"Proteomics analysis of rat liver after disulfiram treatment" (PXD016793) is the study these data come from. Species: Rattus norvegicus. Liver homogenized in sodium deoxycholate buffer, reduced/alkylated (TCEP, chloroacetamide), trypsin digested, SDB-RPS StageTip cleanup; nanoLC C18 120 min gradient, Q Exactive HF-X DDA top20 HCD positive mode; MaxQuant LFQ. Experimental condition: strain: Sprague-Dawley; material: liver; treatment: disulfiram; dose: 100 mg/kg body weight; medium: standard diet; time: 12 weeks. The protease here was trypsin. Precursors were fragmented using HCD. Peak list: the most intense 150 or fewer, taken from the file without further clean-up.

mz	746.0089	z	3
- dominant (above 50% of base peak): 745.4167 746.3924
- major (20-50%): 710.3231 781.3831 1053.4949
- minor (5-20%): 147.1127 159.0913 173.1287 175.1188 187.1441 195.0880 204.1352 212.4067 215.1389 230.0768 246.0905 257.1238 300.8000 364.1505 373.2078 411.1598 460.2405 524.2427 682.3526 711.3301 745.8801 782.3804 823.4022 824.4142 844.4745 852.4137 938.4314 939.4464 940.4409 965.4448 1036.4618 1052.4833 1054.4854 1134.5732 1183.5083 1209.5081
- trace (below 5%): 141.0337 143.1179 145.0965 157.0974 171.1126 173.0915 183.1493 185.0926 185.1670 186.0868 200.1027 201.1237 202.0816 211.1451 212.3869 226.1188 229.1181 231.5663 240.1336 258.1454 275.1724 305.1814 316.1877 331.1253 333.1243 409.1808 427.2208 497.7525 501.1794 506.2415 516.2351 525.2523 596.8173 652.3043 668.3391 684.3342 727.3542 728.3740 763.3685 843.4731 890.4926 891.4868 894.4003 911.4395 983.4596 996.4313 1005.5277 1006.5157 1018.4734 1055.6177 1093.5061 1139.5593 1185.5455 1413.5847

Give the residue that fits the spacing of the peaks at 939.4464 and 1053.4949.
The difference is 114.0485, which corresponds to asparagine (N), residue mass 114.0429.

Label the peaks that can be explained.
* 147.1127 = y1
* 373.2078 = y3
* 460.2405 = y4
* 684.3342 = y6
* 781.3831 = y7
* 852.4137 = y8
* 939.4464 = y9
* 1053.4949 = y10
* 1413.5847 = y13
* 195.0880 = b2
* 411.1598 = b4
* 524.2427 = b5
* 710.3231 = b6
* 823.4022 = b7
* 938.4314 = b8
* 1052.4833 = b9
* 1183.5083 = b10
* 258.1454 = y2-H2O
* 763.3685 = y7-H2O
* 1036.4618 = y10-NH3
* 506.2415 = b5-H2O
* 157.0974 = internal PS-CO
* 185.0926 = internal PS
* 201.1237 = internal DL-CO
* 202.0816 = internal NS
* 229.1181 = internal DL
* 230.0768 = internal DN
* 246.0905 = internal NM
* 333.1243 = internal MNS
* 409.1808 = internal PSHS
* 159.0913 = imm W
* 711.3301 = b6 M+1
* 782.3804 = y7 M+1

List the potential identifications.
  HGTDLWIDNMNSAPSHSPEK 0.99

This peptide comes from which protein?
ADP-ribosylation factor GTPase-activating protein 2 (Arfgap2, Q3MID3), residues 129 to 148; the same sequence is also encoded elsewhere (other genes: 1).

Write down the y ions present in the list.
y1, y3, y4, y6, y7, y8, y9, y10 and y13.

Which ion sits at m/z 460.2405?
The annotation at m/z 460.2405 is y4, which stands for the last 4 residues (SPEK), charge 1+.

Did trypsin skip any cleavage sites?
No, none.